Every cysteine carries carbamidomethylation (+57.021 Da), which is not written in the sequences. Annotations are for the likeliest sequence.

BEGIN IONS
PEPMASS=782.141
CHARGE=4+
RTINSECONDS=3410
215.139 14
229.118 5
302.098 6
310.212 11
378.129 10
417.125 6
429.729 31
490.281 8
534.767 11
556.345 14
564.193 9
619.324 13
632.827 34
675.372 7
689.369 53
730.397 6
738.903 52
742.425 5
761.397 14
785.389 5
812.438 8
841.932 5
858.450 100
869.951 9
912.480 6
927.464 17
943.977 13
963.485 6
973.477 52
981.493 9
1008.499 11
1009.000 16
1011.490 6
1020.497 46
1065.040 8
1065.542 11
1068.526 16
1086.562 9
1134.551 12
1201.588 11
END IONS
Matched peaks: int(DI) at 229.118 | int(DDA) at 302.098 | int(PVL) at 310.212 | int(FDD) at 378.129 | int(DDAD) at 417.125 | y8(2+) at 429.729 | y4 at 490.281 | b10(2+) at 534.767 | int(PVLVF) at 556.345 | y5 at 619.324 | b12(2+) at 632.827 | b13(2+) at 689.369 | b6 at 730.397 | b14(2+) at 738.903 | y7 at 761.397 | b15(2+) at 812.438 | y8 at 858.450 | b16(2+) at 869.951 | b17(2+) at 927.464 | b9-H2O at 963.485 | y9 at 973.477 | b9 at 981.493 | b19-H2O(2+) at 1011.490 | b19(2+) at 1020.497 | b10 at 1068.526 | y10 at 1086.562 | b21(2+) at 1134.551 | y11 at 1201.588
Best match: RVTMELGGHSPVLVFDDADIDPAAEMLAR, secure
Modified residues: none
Chemical formula: C135H217N37O44S2
Calculated mass: 3124.5322 Da
Share of listed intensity explained: 84%
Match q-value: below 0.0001
Source protein: NAD-dependent succinate-semialdehyde dehydrogenase (gabD4, Q0JZI5)
Residues: 245-273
Taxon: Cupriavidus necator

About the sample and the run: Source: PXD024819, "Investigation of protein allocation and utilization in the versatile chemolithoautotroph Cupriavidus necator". organism=Cupriavidus necator H16. Recorded for this sample: strain: H16 (DSM 428); genome: GCA_000009285.2; material: whole cells; setting: chemostat steady state; medium: minimal medium, ammonium limitation (fructose carbon source); dilution rate: 0.25 per hour. Digestion: trypsin. Run on Q Exactive HF, fragmented with HCD.